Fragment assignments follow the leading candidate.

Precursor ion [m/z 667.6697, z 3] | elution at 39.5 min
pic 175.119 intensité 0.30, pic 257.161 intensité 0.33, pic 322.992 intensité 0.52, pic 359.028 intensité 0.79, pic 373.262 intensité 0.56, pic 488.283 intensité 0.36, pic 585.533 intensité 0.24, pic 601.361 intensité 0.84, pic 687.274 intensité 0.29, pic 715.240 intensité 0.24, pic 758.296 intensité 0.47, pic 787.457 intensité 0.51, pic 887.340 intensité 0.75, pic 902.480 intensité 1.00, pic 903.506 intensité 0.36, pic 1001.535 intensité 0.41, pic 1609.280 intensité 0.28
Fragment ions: 175.119: y1, 373.262: y3, 488.283: y4, 601.361: y5, 787.457: y7, 902.480: y8, 1001.535: y9, 687.274: b6, 758.296: b7, 887.340: b8, 257.161: y2-NH3
Potential peptides:
#1 (+42.01)-GHYTEGAELVDSVLDVVR (prob. 80%)

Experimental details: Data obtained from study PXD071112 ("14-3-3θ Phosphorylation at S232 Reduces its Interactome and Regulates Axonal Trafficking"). organism=Mus musculus. Recorded for this sample: material: cerebral cortex; genotype: Cre control; sex: male; time: 3 months of age; extract: anti-14-3-3θ immunoprecipitation. Proteolysis: trypsin. The spectra come from LTQ Orbitrap Velos, and fragmentation was by HCD.